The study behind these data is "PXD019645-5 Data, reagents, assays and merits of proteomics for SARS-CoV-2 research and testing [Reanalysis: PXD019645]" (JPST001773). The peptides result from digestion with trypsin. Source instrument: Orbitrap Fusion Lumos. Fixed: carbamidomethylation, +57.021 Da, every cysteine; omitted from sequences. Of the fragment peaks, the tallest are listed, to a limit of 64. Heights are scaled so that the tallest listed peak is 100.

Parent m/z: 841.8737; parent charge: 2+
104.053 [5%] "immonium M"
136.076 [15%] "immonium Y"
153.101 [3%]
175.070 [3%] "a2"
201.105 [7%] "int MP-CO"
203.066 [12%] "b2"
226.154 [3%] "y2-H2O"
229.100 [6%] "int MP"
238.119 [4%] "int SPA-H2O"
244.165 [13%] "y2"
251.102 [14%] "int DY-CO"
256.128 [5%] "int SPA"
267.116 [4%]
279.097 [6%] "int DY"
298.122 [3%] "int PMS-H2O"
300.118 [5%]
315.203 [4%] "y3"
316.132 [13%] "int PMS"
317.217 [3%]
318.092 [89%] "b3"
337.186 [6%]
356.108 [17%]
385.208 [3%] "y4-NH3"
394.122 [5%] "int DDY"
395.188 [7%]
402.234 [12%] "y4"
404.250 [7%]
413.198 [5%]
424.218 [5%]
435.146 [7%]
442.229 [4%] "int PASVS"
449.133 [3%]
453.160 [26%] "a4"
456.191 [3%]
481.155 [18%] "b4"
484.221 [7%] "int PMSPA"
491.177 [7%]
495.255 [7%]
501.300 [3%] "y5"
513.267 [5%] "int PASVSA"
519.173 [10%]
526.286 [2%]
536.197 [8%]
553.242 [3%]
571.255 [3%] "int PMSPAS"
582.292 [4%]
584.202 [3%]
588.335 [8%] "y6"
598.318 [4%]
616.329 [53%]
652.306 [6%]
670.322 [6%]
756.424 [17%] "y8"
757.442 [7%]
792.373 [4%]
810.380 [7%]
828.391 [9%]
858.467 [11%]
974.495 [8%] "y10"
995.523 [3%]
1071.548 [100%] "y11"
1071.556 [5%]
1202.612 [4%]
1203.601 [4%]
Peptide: SDDYMPMSPASVSAPK (confidence 99%)
Modifications: none
Theoretical neutral mass: 1681.7328 Da
Explained intensity: 63%
Backbone bonds with an ion: 11 of 15
Observed mass: 1681.733 Da